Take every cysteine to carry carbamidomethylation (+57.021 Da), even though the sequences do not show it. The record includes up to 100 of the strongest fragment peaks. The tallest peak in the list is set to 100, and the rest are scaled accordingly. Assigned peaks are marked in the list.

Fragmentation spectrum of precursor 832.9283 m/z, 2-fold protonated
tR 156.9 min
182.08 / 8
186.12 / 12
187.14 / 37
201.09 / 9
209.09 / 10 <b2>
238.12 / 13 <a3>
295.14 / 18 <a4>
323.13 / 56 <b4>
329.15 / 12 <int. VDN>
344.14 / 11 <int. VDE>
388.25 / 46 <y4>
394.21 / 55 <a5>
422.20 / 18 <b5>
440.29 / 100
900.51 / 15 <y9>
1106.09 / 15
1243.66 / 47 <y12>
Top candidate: [Gln->pyro-Glu]-QPGGVDEVDNALVAGIK (prob. 90%)
Molecular formula: C72H117N19O26; Calculated monoisotopic mass: 1663.8417 Da; Mass error: +0.2 ppm; Matched intensity: 63%; Cleavages seen: 5 of 16; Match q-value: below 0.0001; Observed mass: 1663.842 Da; Stretches of unproven order: Q1-P2, D6-V8, D9-V13, A14-K17

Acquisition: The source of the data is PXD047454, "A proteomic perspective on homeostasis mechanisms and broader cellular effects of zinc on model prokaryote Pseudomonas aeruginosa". Species of origin: Pseudomonas aeruginosa PAO1. Sample details: material: cells; medium: M9 minimal medium; time: 16 h (mid-log phase). Digest: trypsin. Acquired on Q Exactive.